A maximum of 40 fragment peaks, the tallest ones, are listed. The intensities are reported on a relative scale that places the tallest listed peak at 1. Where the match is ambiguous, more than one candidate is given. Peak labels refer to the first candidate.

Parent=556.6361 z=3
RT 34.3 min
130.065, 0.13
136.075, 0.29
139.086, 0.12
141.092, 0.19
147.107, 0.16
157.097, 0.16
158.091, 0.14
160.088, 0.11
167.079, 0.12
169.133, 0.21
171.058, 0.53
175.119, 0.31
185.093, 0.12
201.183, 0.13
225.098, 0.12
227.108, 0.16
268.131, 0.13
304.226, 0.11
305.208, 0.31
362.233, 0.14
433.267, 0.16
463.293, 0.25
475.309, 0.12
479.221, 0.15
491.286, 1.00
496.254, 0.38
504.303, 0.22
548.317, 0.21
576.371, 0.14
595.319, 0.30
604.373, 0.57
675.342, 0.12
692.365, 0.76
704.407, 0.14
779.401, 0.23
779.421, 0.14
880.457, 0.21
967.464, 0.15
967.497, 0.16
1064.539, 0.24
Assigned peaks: 175.119 = y1 +R; 496.254 = y4 +TGY; 595.319 = y5 +V; 692.365 = y6 +P; 779.401 = y7 +S; 880.457 = y8 +T; 967.497 = y9 +S; 1064.539 = y10 +P; 491.286 = b1 +[iTRAQ8plex]-W; 604.373 = b2 +L; 158.091 = y1-NH3; 479.221 = y4-NH3; 675.342 = y6-NH3; 463.293 = a1; 576.371 = a2; 157.097 = int(PS-CO); 167.079 = int(PS-H2O); 185.093 = int(PS); 136.075 = imm Y
Candidate: [iTRAQ8plex]-WLPSTSPVTGYR (0.99)
Modified residues: an iTRAQ 8-plex tag on the N-terminus
Error: -7.2 ppm
Bond coverage: 9 of 11
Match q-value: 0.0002
Source protein: Fibronectin (Fn1, P11276)
Residues: 1652-1663
Species: Mus musculus
Precursor neutral mass: 1666.886 Da
Residues the ladder does not order: T9-Y11

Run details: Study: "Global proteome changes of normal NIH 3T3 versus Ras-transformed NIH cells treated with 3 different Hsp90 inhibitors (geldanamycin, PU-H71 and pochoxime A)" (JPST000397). The sample material stems from Mus musculus. The sample was digested using trypsin. Which instrument? TripleTOF 5600.